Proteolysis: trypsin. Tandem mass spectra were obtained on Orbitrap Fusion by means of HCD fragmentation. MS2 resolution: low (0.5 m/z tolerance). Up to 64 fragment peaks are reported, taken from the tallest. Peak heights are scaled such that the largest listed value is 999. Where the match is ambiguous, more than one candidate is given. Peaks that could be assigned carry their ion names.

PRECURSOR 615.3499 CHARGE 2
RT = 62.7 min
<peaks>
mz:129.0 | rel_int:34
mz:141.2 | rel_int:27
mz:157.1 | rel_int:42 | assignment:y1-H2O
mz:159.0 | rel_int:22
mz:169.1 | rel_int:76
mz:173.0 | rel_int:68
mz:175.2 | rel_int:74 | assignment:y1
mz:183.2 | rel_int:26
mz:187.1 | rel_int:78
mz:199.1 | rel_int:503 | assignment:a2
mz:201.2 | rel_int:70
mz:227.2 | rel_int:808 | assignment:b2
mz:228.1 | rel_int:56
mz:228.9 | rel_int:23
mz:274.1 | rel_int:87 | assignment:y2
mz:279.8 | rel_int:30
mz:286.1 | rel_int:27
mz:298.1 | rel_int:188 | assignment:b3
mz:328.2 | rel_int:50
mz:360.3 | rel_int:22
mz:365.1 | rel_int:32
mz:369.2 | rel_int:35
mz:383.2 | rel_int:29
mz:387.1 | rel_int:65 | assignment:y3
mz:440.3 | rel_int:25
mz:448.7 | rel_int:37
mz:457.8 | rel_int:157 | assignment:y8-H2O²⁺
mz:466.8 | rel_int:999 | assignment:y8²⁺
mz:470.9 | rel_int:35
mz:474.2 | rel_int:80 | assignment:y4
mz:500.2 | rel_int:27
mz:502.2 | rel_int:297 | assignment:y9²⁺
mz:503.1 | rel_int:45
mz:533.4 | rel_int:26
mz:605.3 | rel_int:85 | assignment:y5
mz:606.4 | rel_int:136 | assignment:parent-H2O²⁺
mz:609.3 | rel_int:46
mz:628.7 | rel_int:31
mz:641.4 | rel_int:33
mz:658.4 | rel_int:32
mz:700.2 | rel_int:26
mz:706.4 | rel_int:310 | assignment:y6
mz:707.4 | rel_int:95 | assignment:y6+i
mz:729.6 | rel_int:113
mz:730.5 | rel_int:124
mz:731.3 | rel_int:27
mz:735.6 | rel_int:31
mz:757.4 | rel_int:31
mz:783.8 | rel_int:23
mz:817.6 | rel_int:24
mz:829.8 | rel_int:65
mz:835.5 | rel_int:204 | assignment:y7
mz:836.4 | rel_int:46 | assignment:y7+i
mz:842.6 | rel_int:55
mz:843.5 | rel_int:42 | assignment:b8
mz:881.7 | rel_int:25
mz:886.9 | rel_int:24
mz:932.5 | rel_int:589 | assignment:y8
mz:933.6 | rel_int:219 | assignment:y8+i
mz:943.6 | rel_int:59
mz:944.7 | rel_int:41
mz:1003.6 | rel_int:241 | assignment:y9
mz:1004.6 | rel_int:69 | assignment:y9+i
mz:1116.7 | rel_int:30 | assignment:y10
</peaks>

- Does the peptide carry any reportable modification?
  None to report.

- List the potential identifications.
  - ILAPETMSLVR, 0.99

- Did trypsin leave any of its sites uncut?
  Missed sites: 0.

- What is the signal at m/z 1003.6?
  You are looking at y9 at m/z 1003.6, which corresponds to the last 9 residues (APETMSLVR), charge 1+.